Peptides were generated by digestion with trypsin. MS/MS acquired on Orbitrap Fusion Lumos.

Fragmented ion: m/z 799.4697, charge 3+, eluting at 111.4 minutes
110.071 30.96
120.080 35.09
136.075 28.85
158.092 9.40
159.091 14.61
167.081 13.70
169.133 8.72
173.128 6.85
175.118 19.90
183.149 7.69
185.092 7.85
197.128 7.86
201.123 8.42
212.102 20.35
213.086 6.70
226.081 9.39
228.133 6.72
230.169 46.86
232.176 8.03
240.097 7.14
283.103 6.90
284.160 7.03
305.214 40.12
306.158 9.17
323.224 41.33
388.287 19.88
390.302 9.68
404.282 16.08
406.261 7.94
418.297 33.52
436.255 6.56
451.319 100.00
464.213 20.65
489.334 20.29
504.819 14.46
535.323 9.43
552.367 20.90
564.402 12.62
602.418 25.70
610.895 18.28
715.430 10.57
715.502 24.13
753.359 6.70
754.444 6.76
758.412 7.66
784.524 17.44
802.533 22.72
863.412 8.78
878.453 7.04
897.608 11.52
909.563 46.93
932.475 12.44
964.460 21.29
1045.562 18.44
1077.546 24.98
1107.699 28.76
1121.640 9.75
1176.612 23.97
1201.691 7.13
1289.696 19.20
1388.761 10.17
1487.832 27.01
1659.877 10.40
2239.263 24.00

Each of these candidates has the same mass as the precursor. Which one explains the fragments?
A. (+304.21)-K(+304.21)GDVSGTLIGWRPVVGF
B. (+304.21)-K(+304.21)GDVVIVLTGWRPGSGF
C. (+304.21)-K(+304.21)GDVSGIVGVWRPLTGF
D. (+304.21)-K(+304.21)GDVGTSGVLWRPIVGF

Answer: B ((+304.21)-K(+304.21)GDVVIVLTGWRPGSGF).

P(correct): 99%
Assignments: immonium F at 120.080; immonium W at 159.091; tag ion at 305.214; y5 at 464.213; b4^2 at 504.819; b6^2 at 610.895; y8 at 863.412; b3 at 909.563; y9 at 964.460; y10 at 1077.546; b5 at 1107.699; y11 at 1176.612; y12 at 1289.696; y13 at 1388.761; y14 at 1487.832; y16 at 1659.877